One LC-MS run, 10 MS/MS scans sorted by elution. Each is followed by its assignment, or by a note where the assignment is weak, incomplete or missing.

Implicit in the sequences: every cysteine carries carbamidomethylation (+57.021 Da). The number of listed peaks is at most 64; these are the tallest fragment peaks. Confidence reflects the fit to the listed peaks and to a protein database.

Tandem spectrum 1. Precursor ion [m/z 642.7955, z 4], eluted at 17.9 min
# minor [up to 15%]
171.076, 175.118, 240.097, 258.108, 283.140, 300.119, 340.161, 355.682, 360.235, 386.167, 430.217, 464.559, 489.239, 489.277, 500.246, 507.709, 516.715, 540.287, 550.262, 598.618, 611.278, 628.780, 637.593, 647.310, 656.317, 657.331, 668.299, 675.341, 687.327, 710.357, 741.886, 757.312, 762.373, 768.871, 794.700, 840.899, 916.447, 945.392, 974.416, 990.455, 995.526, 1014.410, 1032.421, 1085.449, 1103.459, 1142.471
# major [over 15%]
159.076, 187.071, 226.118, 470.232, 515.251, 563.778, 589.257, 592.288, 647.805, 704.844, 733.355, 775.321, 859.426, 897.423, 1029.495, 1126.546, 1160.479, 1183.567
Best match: unassigned
Neutral mass: 2567.153 Da

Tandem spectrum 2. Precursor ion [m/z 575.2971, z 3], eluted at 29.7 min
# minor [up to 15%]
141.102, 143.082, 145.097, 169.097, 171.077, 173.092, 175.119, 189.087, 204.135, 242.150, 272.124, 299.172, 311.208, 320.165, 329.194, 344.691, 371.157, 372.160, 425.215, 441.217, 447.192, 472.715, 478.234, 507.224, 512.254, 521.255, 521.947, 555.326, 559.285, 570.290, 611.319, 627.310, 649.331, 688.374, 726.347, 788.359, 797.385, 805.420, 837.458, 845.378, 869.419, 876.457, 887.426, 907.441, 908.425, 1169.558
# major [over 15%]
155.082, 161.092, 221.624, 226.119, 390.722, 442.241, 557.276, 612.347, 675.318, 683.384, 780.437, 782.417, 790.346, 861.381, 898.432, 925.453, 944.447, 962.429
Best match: GP[+15.9949]YGPKGDVGPAGLP[+15.9949]GPR
Match confidence: 35%
Runners-up: GPYGP[+15.9949]KGDVGPAGLP[+15.9949]GPR, 35%
These differ only in where the modification sits.
Neutral mass: 1722.869 Da
Ions assigned (top candidate):
m/z 442.241: y4+
m/z 612.347: y6+
m/z 944.447: b10+
m/z 683.384: y7+
m/z 780.437: y8+
m/z 390.722: y8++
m/z 155.082: int GP
m/z 221.624: y4++
m/z 226.119: int GPA
m/z 425.215: y4-NH3+
m/z 512.254: b11-H2O++
m/z 1169.558: b13+
m/z 171.077: b2+
m/z 887.426: b9+
m/z 837.458: y9+
m/z 555.326: y5+
m/z 788.359: b8+
m/z 272.124: int GDV
m/z 175.119: y1+
m/z 242.150: int AGL
m/z 143.082: a2+
m/z 559.285: int P[+15.9949]YGPK
m/z 169.097: int PA
m/z 141.102: int PA-CO
m/z 521.255: b11++
m/z 329.194: y3+
m/z 869.419: b9-H2O+

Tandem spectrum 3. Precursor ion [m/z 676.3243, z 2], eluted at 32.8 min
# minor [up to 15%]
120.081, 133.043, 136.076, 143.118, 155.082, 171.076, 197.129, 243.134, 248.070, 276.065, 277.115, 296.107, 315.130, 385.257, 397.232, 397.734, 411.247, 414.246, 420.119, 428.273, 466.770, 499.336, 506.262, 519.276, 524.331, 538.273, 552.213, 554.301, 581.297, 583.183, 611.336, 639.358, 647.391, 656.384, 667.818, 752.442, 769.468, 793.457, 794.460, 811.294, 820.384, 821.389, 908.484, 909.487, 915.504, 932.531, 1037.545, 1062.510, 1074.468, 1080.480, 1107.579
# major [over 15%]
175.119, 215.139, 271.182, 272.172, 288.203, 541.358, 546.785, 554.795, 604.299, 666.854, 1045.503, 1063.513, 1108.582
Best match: SGN[+0.9840]CYLDIRPR
Match confidence: 99%
Mods: deamidation on N3
Neutral mass: 1350.634 Da
Ions assigned:
m/z 546.785: y8++
m/z 541.358: y4+
m/z 604.299: y9++
m/z 175.119: y1+
m/z 272.172: y2+
m/z 811.294: b7+
m/z 639.358: y5-NH3+
m/z 752.442: y6-NH3+
m/z 524.331: y4-NH3+
m/z 915.504: y7-NH3+
m/z 656.384: y5+
m/z 248.070: int N[+0.9840]C-CO
m/z 136.076: Imm-Y
m/z 1080.480: b9+
m/z 552.213: int N[+0.9840]CYL
m/z 420.119: b4+
m/z 769.468: y6+
m/z 932.531: y7+
m/z 538.273: y8-NH3++
m/z 667.818: prec-NH3++
m/z 411.247: y3-NH3+
m/z 583.183: b5+
m/z 428.273: y3+
m/z 133.043: Imm-C(cam)
m/z 466.770: y7++
m/z 276.065: int N[+0.9840]C

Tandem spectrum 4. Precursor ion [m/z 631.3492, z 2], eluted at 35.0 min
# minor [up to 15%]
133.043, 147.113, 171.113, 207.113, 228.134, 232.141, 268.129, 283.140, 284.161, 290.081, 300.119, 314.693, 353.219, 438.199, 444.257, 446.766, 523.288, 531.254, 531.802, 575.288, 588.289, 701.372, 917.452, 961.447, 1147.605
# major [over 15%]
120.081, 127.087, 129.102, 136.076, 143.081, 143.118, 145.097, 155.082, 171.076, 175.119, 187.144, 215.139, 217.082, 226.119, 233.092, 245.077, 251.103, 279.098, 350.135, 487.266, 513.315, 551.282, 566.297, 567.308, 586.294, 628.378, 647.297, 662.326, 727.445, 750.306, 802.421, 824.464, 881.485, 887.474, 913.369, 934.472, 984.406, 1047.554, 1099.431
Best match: TLLAEHHITNL
Match confidence: 35%
Neutral mass: 1260.684 Da
Ions assigned:
m/z 187.144: a2+
m/z 215.139: b2+
m/z 1047.554: y9+
m/z 802.421: b7+
m/z 934.472: y8+
m/z 228.134: y2-H2O+
m/z 917.452: y8-NH3+

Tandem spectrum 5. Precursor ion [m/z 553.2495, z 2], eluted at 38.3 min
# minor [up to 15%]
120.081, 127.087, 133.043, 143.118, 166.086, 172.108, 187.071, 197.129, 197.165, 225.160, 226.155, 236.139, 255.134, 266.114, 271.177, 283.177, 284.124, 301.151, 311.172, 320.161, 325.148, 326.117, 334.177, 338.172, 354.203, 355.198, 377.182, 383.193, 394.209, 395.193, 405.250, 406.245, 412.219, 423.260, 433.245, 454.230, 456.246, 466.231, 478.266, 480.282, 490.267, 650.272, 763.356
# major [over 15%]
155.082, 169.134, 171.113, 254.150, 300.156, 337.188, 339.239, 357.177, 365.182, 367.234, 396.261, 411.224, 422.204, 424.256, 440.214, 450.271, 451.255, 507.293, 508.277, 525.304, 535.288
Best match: unassigned
Neutral mass: 1104.484 Da

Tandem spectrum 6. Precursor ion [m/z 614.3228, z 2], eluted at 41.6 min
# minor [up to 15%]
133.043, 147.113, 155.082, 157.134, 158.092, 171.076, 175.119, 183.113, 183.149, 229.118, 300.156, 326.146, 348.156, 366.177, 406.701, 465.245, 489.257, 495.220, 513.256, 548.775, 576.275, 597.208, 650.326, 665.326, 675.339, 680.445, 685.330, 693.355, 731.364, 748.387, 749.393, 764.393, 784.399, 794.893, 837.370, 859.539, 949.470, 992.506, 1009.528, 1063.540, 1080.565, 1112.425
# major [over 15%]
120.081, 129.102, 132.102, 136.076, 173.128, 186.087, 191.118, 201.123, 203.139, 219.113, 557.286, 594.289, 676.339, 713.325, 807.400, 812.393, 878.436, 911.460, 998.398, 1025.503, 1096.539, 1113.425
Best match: FAEVEHVVNAI
Match confidence: 99%
Mods: none
Neutral mass: 1226.631 Da
Ions assigned:
m/z 120.081: Imm-F
m/z 191.118: a2+
m/z 219.113: b2+
m/z 812.393: b7+
m/z 911.460: b8+
m/z 1025.503: b9+
m/z 1096.539: b10+
m/z 713.325: b6+
m/z 203.139: y2+
m/z 132.102: y1+
m/z 201.123: int EV-CO
m/z 186.087: int NA
m/z 348.156: b3+
m/z 465.245: int VEHV
m/z 366.177: int VEH
m/z 1009.528: y9+
m/z 158.092: int NA-CO
m/z 992.506: y9-NH3+
m/z 764.393: y7-NH3+
m/z 229.118: int EV
m/z 495.220: int EVEH
m/z 784.399: a7+
m/z 513.256: b9++
m/z 1080.565: y10+
m/z 1063.540: y10-NH3+
m/z 685.330: a6+
m/z 406.701: b7++
m/z 300.156: y3-NH3+
m/z 548.775: b10++

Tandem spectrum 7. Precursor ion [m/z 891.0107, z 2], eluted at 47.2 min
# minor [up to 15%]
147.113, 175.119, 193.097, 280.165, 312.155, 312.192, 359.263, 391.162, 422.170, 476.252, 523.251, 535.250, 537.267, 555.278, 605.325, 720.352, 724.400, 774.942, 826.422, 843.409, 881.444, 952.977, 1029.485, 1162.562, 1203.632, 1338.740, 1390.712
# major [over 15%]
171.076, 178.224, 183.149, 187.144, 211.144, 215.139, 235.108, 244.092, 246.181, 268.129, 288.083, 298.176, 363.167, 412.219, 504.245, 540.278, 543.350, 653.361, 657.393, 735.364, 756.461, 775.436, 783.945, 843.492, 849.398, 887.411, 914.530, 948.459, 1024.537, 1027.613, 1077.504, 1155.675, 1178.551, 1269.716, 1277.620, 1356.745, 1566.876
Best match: TLPLSNQLASVNPSLVK
Match confidence: 99%
Mods: none
Neutral mass: 1780.007 Da
Ions assigned:
m/z 914.530: y9+
m/z 783.945: y15++
m/z 1027.613: y10+
m/z 843.492: y8+
m/z 1356.745: y13+
m/z 543.350: y5+
m/z 657.393: y6+
m/z 211.144: int LP
m/z 183.149: int LP-CO
m/z 187.144: a2+
m/z 1269.716: y12+
m/z 1566.876: y15+
m/z 540.278: int PLSNQ
m/z 653.361: int PLSNQL
m/z 1155.675: y11+
m/z 298.176: int PLS
m/z 775.436: y15-NH3++
m/z 215.139: b2+
m/z 412.219: int PLSN
m/z 246.181: y2+
m/z 756.461: y7+
m/z 312.192: b3+
m/z 147.113: y1+
m/z 280.165: int PLS-H2O
m/z 774.942: y15-H2O++
m/z 1338.740: y13-H2O+
m/z 359.263: y3+

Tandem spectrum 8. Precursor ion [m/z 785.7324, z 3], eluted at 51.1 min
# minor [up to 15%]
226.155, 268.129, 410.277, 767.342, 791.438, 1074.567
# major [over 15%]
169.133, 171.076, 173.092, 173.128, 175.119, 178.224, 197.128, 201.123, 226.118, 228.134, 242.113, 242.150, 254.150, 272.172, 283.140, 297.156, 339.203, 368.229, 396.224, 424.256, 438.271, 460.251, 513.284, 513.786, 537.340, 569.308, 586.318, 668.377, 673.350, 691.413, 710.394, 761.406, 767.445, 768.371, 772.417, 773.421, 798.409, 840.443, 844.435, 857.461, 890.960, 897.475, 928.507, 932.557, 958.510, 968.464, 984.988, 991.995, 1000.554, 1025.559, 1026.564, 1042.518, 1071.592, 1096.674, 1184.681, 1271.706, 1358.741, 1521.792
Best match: ATVTDSTSAYSSLLTFHLSTPR
Match confidence: 99%
Mods: none
Neutral mass: 2354.175 Da
Ions assigned:
m/z 254.150: b3-H2O+
m/z 958.510: y8+
m/z 1358.741: y12+
m/z 1071.592: y9+
m/z 710.394: y6+
m/z 857.461: y7+
m/z 173.092: b2+
m/z 1042.518: b20++
m/z 1184.681: y10+
m/z 991.995: b19++
m/z 1521.792: y13+
m/z 175.119: y1+
m/z 460.251: y4+
m/z 1271.706: y11+
m/z 761.406: y13++
m/z 840.443: y15++
m/z 272.172: y2+
m/z 890.960: y16++

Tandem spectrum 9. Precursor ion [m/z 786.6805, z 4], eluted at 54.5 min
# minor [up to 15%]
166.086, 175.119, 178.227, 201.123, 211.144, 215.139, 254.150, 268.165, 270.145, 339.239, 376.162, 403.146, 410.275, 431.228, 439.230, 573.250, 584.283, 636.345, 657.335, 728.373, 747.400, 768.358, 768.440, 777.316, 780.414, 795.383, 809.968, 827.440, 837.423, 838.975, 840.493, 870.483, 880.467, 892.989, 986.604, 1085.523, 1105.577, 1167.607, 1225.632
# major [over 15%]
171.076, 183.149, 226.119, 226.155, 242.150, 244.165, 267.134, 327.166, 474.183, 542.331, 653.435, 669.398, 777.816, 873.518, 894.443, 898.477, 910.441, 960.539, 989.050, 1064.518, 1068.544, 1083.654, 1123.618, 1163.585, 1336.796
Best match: APGVGGAFAGIP[+15.9949]GVGPFGGPQPGVPLGYPIKAPK
Match confidence: 40%
Neutral mass: 3142.693 Da
Ions assigned:
m/z 1083.654: y10+
m/z 898.477: b11+
m/z 542.331: y10++
m/z 989.050: y20++
m/z 653.435: y6+
m/z 1336.796: y13+
m/z 960.539: y19++
m/z 1123.618: y23++
m/z 242.150: int AGI
m/z 171.076: int P[+15.9949]G
m/z 873.518: y8+
m/z 327.166: int P[+15.9949]GVG
m/z 226.155: y2-H2O+
m/z 226.119: b3+
m/z 183.149: int PL-CO
m/z 244.165: y2+
m/z 1068.544: b13+
m/z 657.335: b8+
m/z 584.283: int PFGGPQ
m/z 880.467: b11-H2O+
m/z 270.145: int P[+15.9949]GV
m/z 728.373: b9+
m/z 211.144: int PL
m/z 254.150: int PGV
m/z 809.968: y16++
m/z 986.604: y9+
m/z 431.228: int PLGY
m/z 268.165: int PLG
m/z 870.483: a11+
m/z 1167.607: b14+
m/z 339.239: int PIK
m/z 439.230: b6+
m/z 410.275: int PIKA

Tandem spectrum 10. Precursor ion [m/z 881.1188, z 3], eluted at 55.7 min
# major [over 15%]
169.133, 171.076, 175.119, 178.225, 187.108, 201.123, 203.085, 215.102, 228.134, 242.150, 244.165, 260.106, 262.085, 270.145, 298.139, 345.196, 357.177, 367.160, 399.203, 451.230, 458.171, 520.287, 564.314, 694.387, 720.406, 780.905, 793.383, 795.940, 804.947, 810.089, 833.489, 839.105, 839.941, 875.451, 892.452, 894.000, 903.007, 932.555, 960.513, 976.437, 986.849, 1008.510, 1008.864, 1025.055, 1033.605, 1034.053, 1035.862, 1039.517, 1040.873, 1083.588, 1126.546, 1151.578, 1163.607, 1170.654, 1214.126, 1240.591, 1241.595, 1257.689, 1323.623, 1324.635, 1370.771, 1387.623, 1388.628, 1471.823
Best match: DVTCVFDPVHTISHTVISLPTFR
Match confidence: 99%
Mods: only the fixed ones
Neutral mass: 2640.335 Da
Ions assigned:
m/z 903.007: y16++
m/z 187.108: a2+
m/z 1034.053: y18++
m/z 260.106: int CV
m/z 1083.588: y19++
m/z 175.119: y1+
m/z 833.489: y7+
m/z 215.102: b2+
m/z 932.555: y8+
m/z 1257.689: y11+
m/z 1033.605: y9+
m/z 720.406: y6+
m/z 520.287: y4+
m/z 262.085: int TC
m/z 960.513: y17++
m/z 804.947: y14++
m/z 1170.654: y10+
m/z 1471.823: y13+
m/z 875.451: prec-NH3+++
m/z 1163.607: y20++
m/z 1214.126: y21++
m/z 458.171: b4-H2O+
m/z 1370.771: y12+
m/z 201.123: int VT
m/z 1151.578: b21-H2O++
m/z 894.000: y16-H2O++
m/z 795.940: y14-H2O++
m/z 298.139: b3-H2O+
m/z 1025.055: y18-H2O++

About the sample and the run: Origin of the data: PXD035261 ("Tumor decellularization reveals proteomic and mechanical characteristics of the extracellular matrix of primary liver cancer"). organism=Homo sapiens. Digestion was done with trypsin. Mass spectrometer: Orbitrap Fusion Lumos. Fragmentation method: HCD.